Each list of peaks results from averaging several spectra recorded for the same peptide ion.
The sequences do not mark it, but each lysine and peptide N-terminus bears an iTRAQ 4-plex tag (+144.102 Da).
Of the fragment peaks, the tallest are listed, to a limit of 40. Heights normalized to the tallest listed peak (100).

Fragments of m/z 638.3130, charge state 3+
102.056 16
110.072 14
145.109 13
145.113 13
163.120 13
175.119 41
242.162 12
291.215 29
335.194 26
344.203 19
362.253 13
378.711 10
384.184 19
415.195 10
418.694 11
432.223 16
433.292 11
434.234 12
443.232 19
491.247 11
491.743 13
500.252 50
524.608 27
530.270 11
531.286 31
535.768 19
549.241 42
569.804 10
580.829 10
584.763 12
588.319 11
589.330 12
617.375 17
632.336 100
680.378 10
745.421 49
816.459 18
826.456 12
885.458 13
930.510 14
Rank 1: LRS[Phospho]ADSENALTVQER
Estimated confidence: 0.95
Other possibilities: -
Modifications: phosphorylation on S3 | Calculated mass: 1911.9173 Da | Matched intensity: 68% | Protein match: Mitogen-activated protein kinase kinase kinase 3 (Map3k3, Q61084)
Peaks accounted for:
ion	m/z
immonium E	102.056
intact tag	145.109
y1	175.119
b3-H3PO4(2+)	242.162
b5-H3PO4(2+)	335.194
b6-H3PO4(2+)	378.711
b5(2+)	384.184
y3-NH3	415.195
b6-H2O(2+)	418.694
y3	432.223
b7-H3PO4(2+)	443.232
b8-H3PO4(2+)	500.252
y9(2+)	530.270
y4	531.286
b9-H3PO4(2+)	535.768
b8(2+)	549.241
b9(2+)	584.763
y5	632.336
y6	745.421
y7	816.459
b7-H3PO4	885.458
y8	930.510

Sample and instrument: The origin of the sample is Mus musculus. Which fragmentation method? HCD.